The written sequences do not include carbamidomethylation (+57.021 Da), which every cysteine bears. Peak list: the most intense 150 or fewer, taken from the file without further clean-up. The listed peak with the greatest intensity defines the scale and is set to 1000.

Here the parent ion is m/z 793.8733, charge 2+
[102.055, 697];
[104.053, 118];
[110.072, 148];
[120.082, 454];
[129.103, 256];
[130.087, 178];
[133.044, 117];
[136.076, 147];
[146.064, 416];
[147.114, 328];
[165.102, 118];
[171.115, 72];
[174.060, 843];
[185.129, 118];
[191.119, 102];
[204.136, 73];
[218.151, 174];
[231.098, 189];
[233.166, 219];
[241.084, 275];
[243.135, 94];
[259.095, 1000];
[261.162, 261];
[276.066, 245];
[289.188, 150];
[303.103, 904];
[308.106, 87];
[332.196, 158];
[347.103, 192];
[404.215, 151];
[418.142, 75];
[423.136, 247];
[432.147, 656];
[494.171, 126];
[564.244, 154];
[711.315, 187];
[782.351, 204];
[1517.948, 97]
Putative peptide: [Acetyl]-MEEIFLAFCDAAK, almost certain, 99%
Elemental formula: C71H107N15O22S2
Calculated monoisotopic mass: 1585.7157 Da
Error: +10.3 ppm
Intensity explained: 92%
Backbone bonds with an ion: 10 of 12
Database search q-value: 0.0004
Precursor neutral mass: 1585.732 Da
Annotated peaks:
mz,ion
102.055,imm(E)
104.053,imm(M)
120.082,imm(F)
129.103,y1-18
130.087,y1-17
133.044,imm(C(cam))
146.064,a1
147.114,y1
174.060,b1
185.129,LA internal
218.151,y2
231.098,EE-28 internal
233.166,IF-28 internal
241.084,EE-18 internal
243.135,EI internal
259.095,EE internal
261.162,IF internal
276.066,CD internal
289.188,y3
303.103,b2
308.106,FC internal
332.196,FLA internal
347.103,CDA internal
404.215,y4
418.142,CDAA internal
423.136,FCD internal
432.147,b3
494.171,AFCD internal
564.244,y5
711.315,y6
782.351,y7

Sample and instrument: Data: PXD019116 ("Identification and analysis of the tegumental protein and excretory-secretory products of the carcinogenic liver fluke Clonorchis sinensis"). Species in the dataset: Rattus norvegicus and Clonorchis sinensis. Proteins in urea lysis buffer were acetone precipitated, reduced, alkylated and trypsin digested, then desalted on Strata X SPE. NanoLC (EASY-nLC 1000, C18) coupled to an LTQ Orbitrap Elite, data-dependent top-20 HCD. Sample conditions: time: adult stage. Enzyme: trypsin. Tandem mass spectra were obtained on LTQ Orbitrap Elite.